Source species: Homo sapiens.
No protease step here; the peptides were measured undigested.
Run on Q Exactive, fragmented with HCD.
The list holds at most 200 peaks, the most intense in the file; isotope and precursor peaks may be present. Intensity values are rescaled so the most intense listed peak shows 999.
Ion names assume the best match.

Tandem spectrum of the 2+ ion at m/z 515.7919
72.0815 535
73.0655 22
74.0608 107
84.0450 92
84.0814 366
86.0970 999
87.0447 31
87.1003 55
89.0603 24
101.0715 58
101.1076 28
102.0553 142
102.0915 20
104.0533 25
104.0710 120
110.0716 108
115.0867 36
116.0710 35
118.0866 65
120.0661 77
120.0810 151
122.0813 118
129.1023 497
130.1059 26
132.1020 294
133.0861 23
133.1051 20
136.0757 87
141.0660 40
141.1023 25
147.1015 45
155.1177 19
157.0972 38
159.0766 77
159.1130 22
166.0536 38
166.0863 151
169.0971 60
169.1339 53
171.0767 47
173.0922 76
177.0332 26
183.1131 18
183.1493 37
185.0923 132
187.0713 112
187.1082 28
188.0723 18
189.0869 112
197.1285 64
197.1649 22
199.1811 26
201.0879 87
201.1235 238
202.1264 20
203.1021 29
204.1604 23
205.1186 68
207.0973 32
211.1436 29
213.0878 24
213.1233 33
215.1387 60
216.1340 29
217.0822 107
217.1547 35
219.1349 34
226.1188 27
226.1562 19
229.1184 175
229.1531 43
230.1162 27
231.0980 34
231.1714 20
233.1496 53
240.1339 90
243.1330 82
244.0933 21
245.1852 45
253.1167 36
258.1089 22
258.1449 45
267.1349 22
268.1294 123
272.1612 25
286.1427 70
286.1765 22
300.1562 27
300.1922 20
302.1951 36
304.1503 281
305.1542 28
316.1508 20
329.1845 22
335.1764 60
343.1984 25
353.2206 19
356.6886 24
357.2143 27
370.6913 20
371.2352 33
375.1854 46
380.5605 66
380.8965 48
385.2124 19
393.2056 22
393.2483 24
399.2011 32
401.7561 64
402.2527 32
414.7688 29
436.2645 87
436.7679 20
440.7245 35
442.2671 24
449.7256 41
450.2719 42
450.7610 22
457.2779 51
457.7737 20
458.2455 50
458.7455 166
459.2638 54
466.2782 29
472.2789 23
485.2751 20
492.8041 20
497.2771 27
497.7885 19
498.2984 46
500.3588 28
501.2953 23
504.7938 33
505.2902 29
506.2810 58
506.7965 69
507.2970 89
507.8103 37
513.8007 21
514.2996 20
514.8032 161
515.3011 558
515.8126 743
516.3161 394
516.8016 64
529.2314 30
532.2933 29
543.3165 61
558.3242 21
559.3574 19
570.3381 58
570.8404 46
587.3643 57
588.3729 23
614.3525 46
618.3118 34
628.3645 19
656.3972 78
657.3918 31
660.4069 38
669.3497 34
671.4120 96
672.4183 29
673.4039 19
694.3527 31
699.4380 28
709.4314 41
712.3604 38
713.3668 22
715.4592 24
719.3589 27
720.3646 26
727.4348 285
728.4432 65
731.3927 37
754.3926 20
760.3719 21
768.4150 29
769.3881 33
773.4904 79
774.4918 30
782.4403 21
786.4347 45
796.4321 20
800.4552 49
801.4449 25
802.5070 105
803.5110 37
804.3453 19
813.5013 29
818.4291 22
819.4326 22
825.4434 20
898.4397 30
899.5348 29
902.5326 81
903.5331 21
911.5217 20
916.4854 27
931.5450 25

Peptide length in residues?
The peptide is 10 residues long.

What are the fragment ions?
[(120.0661, "y1 +T"), (207.0973, "y2 +S"), (304.1503, "y3 +P"), (375.1854, "y4 +A"), (258.1449, "b2 +KE"), (472.2789, "b4 +IT"), (543.3165, "b5 +A"), (272.1612, "b5++"), (656.3972, "b6 +L"), (727.4348, "b7 +A"), (911.5217, "b9 +PS"), (102.0553, "y1-H2O"), (189.0869, "y2-H2O"), (286.1427, "y3-H2O"), (240.1339, "b2-H2O"), (353.2206, "b3-H2O"), (101.1076, "a1"), (699.4380, "a7"), (286.1765, "internal-ITA"), (357.2143, "internal-TALA"), (74.0608, "imm T"), (84.0450, "imm E-H2O"), (84.0814, "imm K-NH3"), (86.0970, "imm L/I"), (87.1003, "imm L/I 13C"), (305.1542, "y3 13C"), (728.4432, "b7 13C")]

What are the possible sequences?
KEITALAPST
Certainty: confident

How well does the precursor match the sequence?
Expected m/z 515.7926; deviation -1.3 ppm.

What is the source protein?
Actin, cytoplasmic 2 (ACTG1, P63261), residues 315 to 324 (other genes whose proteins hold it: 5).

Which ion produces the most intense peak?
The m/z 86.0970 peak is imm L/I, meaning the immonium ion of leucine or isoleucine.

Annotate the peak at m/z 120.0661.
m/z 120.0661: y1, the last residue (T), charge 1+.